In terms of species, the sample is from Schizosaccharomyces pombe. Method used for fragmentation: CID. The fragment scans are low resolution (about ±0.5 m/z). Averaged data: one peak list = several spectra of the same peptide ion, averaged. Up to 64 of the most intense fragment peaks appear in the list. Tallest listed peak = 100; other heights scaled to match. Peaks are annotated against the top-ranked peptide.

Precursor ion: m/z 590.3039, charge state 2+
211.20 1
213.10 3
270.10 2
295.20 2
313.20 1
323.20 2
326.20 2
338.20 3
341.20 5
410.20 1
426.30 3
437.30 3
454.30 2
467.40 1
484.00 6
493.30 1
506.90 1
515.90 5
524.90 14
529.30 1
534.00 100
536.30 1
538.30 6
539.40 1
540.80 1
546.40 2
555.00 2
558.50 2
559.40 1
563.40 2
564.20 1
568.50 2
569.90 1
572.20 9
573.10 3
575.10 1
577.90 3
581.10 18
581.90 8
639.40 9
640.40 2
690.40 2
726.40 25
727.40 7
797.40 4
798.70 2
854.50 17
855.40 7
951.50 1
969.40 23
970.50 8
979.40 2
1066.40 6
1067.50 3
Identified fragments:
338.20 y2
426.30 a5
437.30 y3
524.90 y10-H2O 2+
534.00 y10 2+
538.30 y4
539.40 y4 iso1
581.10 parent-H2O 2+
639.40 y5
640.40 y5 iso1
726.40 y6
727.40 y6 iso1
797.40 y7
854.50 y8
855.40 y8 iso1
969.40 y9
970.50 y9 iso1
1066.40 y10
1067.50 y10 iso1
Ranking:
* IPDGASTTVYR (prob. 99%)
Modifications: none | Molecular formula: C51H82N14O18 | Explained intensity: 76% | Source protein: Threonine--tRNA ligase, cytoplasmic (ths1, P87144) | Species: Schizosaccharomyces pombe | Residues whose order the peaks leave open: Y10-R11